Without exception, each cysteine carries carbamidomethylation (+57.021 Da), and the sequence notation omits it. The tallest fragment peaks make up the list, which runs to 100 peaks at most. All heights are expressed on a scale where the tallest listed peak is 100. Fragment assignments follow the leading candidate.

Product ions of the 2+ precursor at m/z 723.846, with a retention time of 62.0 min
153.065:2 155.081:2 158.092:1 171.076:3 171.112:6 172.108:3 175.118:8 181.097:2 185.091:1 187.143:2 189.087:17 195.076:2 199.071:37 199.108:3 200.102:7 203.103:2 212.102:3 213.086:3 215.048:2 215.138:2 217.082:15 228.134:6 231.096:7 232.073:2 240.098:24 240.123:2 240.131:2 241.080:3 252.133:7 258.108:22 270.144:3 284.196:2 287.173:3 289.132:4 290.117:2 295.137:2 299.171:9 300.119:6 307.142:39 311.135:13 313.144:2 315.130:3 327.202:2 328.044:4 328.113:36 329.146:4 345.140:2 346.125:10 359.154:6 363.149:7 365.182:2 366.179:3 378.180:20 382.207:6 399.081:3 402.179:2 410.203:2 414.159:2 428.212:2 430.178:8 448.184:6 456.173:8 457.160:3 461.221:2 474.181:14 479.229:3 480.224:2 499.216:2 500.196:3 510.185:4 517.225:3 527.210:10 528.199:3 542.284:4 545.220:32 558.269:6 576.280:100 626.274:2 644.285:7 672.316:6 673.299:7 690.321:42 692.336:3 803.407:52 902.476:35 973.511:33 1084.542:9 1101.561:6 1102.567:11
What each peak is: y2 = 307.142; y3 = 378.180; y4 = 479.229; y5 = 576.280; y6 = 690.321; y7 = 803.407; y8 = 902.476; y9 = 973.511; y10 = 1101.561; b2 = 217.082; b3 = 346.125; b4 = 474.181; b5 = 545.220; b6 = 644.285; y2-H2O = 289.132; y2-NH3 = 290.117; y4-H2O = 461.221; y5-H2O = 558.269; y6-H2O = 672.316; y6-NH3 = 673.299; y10-NH3 = 1084.542; y10-H2O++ = 542.284; b2-H2O = 199.071; b3-H2O = 328.113; b4-H2O = 456.173; b4-NH3 = 457.160; b5-H2O = 527.210; b6-H2O = 626.274; a2 = 189.087; a5 = 517.225; int(AV) = 171.112; int(QA-CO) = 172.108; int(PT-H2O) = 181.097; int(PT) = 199.108; int(QA) = 200.102; int(TE-CO) = 203.103; int(NP) = 212.102; int(TE-H2O) = 213.086; int(LN) = 228.134; int(TE) = 231.096; int(AC) = 232.073; int(EQ-H2O) = 240.098; int(PTA-H2O) = 252.133; int(EQ) = 258.108; int(PTA) = 270.144; int(AVL) = 284.196; int(QAV) = 299.171; int(EQA-H2O) = 311.135; int(VLN) = 327.202; int(EQA) = 329.146; int(TEQ) = 359.154; int(EQAV) = 428.212
Call: DTEQAVLNPTACK
How sure: 0.99
Mods: only the fixed ones | Matched intensity: 85% | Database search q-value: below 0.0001 | Protein match: Inosine-5'-monophosphate dehydrogenase (guaB, Q5LRT5) | Protein positions: 197-209 | Protein's organism: Ruegeria pomeroyi

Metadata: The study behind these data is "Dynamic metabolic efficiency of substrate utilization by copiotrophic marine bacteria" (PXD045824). Species listed for the study: Alteromonas macleodii and Ruegeria pomeroyi DSS-3. Conditions of this sample: strain: DSS-3; material: cells; medium: acetate. For digestion, trypsin was used. Acquired on Orbitrap Fusion.